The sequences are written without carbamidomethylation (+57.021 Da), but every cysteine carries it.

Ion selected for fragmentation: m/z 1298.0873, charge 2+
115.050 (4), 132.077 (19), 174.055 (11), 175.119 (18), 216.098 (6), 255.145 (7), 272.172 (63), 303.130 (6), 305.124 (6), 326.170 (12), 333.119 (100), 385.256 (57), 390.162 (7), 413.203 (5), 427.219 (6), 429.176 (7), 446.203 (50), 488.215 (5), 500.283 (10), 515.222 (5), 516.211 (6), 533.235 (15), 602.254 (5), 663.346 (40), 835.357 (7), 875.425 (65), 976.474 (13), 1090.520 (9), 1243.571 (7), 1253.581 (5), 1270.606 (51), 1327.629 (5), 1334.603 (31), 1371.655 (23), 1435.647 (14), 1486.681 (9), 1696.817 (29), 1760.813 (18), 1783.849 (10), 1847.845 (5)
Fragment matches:
ion	m/z
y1	175.119
y2	272.172
y3	385.256
y4	500.283
y5	663.346
y7	875.425
y8	976.474
y9	1090.520
y11	1334.603
y12	1435.647
y15	1760.813
y16	1847.845
b2	333.119
b3	446.203
b4	533.235
b7	835.357
y2-NH3	255.145
y11-CH4SO	1270.606
y12-CH4SO	1371.655
y13-CH4SO	1486.681
y15-CH4SO	1696.817
y16-CH4SO	1783.849
b3-NH3	429.176
b4-H2O	515.222
b4-NH3	516.211
b5-H2O	602.254
a2	305.124
int(SQ)	216.098
int(SSQ)	303.130
int(PLD)	326.170
int(SSQS)	390.162
int(SPLD)	413.203
int(PLDT)	427.219
Matches:
1. NW[Dioxidation]ISSQSPLDTPM[Oxidation]NTPDYDIPR	0.85
2. anything else	0.15
Elemental formula: C111H167N29O41S | Calculated monoisotopic mass: 2594.1595 Da | Explained intensity: 93% | Bond coverage: 15 of 21 | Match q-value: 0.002 | Source protein: FAM172 family protein homolog CG10038 (LOC118274297, A0A9R0EPP4) | Protein positions: 274-295 | Taxon: Spodoptera frugiperda

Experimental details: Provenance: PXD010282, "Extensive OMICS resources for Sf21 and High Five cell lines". The study's record names Spodoptera frugiperda and Trichoplusia ni. Sample details: strain: Sf21; material: cells; extract: tryptic peptides, high pH reversed-phase prefractionated; method: MaxQuant Andromeda peak list, HCD FTMS. Proteins were digested with trypsin. Fragments with a clear isotope pattern were recalculated as singly charged ions.